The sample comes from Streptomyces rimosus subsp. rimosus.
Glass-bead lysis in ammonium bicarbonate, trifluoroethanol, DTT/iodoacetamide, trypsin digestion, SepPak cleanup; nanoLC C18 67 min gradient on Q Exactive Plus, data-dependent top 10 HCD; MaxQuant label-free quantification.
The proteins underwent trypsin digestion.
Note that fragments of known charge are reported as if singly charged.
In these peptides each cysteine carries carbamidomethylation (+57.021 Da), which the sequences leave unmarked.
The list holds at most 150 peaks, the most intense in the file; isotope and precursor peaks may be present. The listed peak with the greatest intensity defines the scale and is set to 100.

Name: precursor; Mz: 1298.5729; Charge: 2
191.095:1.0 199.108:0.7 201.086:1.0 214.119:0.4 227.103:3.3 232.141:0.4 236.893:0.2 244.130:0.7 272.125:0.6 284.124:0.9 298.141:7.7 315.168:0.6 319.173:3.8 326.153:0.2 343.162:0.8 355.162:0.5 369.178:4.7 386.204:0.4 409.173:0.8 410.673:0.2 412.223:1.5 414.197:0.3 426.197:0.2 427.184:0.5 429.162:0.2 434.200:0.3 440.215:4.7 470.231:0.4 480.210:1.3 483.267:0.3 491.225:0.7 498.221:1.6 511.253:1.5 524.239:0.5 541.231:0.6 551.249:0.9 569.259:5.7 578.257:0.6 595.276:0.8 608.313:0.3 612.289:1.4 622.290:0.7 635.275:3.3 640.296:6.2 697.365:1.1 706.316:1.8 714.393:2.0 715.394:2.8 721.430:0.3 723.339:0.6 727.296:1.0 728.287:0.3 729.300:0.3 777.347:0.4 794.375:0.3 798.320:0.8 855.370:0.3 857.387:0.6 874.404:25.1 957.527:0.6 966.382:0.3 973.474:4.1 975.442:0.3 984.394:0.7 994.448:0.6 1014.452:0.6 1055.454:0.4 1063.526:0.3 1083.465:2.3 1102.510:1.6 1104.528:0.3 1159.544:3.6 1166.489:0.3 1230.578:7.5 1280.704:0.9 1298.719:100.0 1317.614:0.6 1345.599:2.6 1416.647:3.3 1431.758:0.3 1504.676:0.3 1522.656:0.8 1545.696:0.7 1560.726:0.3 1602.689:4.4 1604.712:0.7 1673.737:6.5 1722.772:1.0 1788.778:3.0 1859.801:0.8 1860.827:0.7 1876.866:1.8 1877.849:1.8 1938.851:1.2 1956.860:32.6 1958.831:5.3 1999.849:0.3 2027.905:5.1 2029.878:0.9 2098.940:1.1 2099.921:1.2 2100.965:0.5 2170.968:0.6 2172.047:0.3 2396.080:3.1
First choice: AEPEAAAPADAGEADAGEVPAAGSGDSGR (99%)
Modified residues: none | Formula: C104H162N32O46 | Explained intensity: 53% | Organism: Streptomyces rimosus
Peaks accounted for: 232.141 = y2+ +GR, 319.173 = y3+ +S, 434.200 = y4+ +D, 491.225 = y5+ +G, 578.257 = y6+ +S, 635.275 = y7+ +G, 706.316 = y8+ +A, 777.347 = y9+ +A, 874.404 = y10+ +P, 973.474 = y11+ +V, 1102.510 = y12+ +E, 1159.544 = y13+ +G, 1230.578 = y14+ +A, 1345.599 = y15+ +D, 1416.647 = y16+ +A, 1545.696 = y17+ +E, 1602.689 = y18+ +G, 1673.737 = y19+ +A, 1788.778 = y20+ +D, 1859.801 = y21+ +A, 1956.860 = y22+ +P, 2027.905 = y23+ +A, 1014.452 = y23++, 2098.940 = y24+ +A, 2396.080 = y27+ +PEA, 201.086 = b2+ +AE, 298.141 = b3+ +P, 427.184 = b4+ +E, 498.221 = b5+ +A, 569.259 = b6+ +A, 640.296 = b7+ +A, 994.448 = b11+, 1722.772 = b19+, 857.387 = y10-NH3+, 1938.851 = y22-H2O+, 409.173 = b4-H2O+, 480.210 = b5-H2O+, 551.249 = b6-H2O+, 622.290 = b7-H2O+, 199.108 = internal EP-CO, 214.119 = internal AAA, 227.103 = internal EP, 272.125 = internal EAA, 284.124 = internal PAD, 343.162 = internal EAAA, 355.162 = internal APAD, 369.178 = internal PEAA, 440.215 = internal PEAAA, 541.231 = internal PADAGE